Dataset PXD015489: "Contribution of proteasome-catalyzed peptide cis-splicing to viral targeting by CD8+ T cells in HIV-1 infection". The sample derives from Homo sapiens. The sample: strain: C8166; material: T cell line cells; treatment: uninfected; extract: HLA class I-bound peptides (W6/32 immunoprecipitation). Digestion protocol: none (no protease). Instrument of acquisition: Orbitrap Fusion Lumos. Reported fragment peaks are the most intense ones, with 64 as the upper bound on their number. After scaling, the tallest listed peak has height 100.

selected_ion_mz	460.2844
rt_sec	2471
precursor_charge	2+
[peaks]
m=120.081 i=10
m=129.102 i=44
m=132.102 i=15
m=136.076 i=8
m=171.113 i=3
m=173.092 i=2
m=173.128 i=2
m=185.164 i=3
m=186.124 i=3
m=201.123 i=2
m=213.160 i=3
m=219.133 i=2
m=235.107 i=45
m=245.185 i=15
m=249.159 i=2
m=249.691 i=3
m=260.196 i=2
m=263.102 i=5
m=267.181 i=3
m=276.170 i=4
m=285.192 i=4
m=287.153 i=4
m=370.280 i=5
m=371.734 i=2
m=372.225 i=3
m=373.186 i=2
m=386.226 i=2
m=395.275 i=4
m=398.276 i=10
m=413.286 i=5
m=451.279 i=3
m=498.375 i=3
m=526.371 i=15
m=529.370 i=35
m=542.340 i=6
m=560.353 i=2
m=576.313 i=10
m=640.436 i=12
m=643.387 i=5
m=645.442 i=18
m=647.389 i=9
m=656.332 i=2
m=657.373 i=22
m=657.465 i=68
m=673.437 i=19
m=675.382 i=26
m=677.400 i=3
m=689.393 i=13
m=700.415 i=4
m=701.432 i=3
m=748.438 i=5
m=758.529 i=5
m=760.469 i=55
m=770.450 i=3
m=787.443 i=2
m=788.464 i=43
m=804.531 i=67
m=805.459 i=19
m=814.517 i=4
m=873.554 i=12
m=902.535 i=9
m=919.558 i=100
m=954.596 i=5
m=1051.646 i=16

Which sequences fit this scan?
DFKGKVLI, very high

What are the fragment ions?
imm F	120.081
y1	132.102
internal-VL-CO	185.164
internal-KG	186.124
internal-VL	213.160
a2	235.107
y2	245.185
b2	263.102
internal-FK	276.170
internal-GKV	285.192
b3-H2O	373.186
b7-NH3++	386.226
internal-GKVL	398.276
internal-KGKV	413.286
parent-H2O++	451.279
y5	529.370
b5	576.313
y6-NH3	640.436
a6	647.389
b6-H2O	657.373
y6	657.465
b6	675.382
a7	760.469
b7-H2O	770.450
b7	788.464
y7	804.531
parent	919.558

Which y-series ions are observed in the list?
y1, y2, y5, y6 and y7.

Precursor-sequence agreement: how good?
With a calculated m/z of 460.2842, the error comes to +0.4 ppm.

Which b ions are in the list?
b2, b5, b6 and b7.